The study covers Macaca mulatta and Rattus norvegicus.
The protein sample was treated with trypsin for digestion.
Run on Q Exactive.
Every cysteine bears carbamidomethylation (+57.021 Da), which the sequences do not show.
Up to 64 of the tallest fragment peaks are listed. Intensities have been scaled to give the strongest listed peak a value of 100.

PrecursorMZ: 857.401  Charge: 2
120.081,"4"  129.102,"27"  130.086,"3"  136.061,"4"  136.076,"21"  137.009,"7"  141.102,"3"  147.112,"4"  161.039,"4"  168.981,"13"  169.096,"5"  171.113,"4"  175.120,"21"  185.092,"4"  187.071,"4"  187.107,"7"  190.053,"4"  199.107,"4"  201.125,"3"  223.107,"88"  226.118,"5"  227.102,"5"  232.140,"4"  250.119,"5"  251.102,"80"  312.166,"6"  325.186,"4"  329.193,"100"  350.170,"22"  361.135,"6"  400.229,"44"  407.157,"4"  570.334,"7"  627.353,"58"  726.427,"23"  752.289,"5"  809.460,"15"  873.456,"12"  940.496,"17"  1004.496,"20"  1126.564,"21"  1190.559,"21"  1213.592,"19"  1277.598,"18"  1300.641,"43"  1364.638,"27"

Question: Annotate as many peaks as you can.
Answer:
175.120 y1 +R
232.140 y2 +G
329.193 y3 +P
400.229 y4 +A
570.334 y6 +GL
627.353 y7 +G
726.427 y8 +V
873.456 y9 +M[Oxidation]
1004.496 y10 +M
1190.559 y12 +GE
1277.598 y13 +S
1364.638 y14 +S
251.102 b2 +SY
350.170 b3 +V
312.166 y3-NH3
809.460 y9-CH4SO
940.496 y10-CH4SO
1126.564 y12-CH4SO
1213.592 y13-CH4SO
223.107 a2
141.102 int. AP-CO
169.096 int. AP
171.113 int. GL
187.071 int. GE
187.107 int. VS
226.118 int. APG
361.135 int. SSGE
136.076 Imm-Y

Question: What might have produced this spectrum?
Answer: SYVSSGEMM[Oxidation]VGGLAPGR
Certainty: 0.95

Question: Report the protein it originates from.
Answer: Glial fibrillary acidic protein (GFAP, A0A1D5QDR4, Macaca mulatta), residues 13 to 29.

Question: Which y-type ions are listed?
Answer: y1, y2, y3, y4, y6, y7, y8, y9, y10, y12, y13 and y14.

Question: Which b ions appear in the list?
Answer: b2 and b3.

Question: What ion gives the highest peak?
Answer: The peak at m/z 329.193 is assigned to y3, which represents the last 3 residues (PGR), charge 1+.